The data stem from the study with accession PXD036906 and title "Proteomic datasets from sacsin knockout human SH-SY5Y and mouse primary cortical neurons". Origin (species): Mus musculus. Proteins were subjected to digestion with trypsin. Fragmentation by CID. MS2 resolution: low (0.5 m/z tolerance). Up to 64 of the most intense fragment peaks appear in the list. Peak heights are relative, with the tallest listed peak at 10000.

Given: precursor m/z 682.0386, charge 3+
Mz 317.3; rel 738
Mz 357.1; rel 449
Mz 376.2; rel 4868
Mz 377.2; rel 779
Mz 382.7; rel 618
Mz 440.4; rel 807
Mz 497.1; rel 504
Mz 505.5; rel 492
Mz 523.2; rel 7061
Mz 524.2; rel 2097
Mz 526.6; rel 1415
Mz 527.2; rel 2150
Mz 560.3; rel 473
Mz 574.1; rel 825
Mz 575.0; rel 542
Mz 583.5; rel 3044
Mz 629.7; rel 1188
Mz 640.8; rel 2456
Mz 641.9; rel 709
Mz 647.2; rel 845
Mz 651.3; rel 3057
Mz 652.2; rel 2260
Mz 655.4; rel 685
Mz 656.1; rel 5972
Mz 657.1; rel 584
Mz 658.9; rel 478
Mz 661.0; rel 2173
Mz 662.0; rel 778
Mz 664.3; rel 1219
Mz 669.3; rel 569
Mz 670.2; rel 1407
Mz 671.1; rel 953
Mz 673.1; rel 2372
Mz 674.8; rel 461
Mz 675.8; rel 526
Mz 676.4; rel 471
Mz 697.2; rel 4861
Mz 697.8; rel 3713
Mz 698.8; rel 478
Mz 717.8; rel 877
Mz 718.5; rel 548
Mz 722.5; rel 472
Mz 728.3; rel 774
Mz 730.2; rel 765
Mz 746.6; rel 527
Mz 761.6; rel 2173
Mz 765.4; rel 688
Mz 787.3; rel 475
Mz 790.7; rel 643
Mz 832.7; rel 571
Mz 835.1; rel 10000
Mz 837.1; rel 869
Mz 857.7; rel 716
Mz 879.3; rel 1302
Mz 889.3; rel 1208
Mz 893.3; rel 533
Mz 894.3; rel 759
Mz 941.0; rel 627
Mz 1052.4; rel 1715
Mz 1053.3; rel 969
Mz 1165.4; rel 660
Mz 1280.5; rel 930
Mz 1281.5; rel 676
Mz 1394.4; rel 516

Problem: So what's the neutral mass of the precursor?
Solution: The m/z less the proton mass (1.00728), all multiplied by 3, is 2043.094 Da.

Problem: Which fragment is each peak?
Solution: 376.2 [y1 +K(+229.16)] | 523.2 [y2 +F] | 651.3 [y3 +Q] | 382.7 [y4^2 +L] | 879.3 [y5 +D] | 440.4 [y5^2] | 664.3 [y9^2] | 889.3 [b7] | 1052.4 [b8 +Y] | 527.2 [b8^2] | 1165.4 [b9 +I] | 583.5 [b9^2] | 1280.5 [b10 +D] | 640.8 [b10^2] | 697.2 [b11^2 +L] | 761.6 [b12^2 +Q] | 835.1 [b13^2 +F] | 574.1 [b9-H2O^2] | 377.2 [y1 iso1] | 524.2 [y2 iso1] | 1053.3 [b8 iso1] | 1281.5 [b10 iso1]

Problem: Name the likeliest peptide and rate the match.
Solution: (+229.16)-LASTDDGYIDLQFK(+229.16) [99%]

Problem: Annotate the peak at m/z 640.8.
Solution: m/z 640.8 = b10^2; the first 10 residues (LASTDDGYID), charge 2+.

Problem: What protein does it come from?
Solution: Transmembrane protein 230 (Tmem230, Q8CIB6), residues 22 to 35.

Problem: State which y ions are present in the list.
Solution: y1, y2, y3, y4, y5 and y9.

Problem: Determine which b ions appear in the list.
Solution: b7, b8, b9, b10, b11, b12 and b13.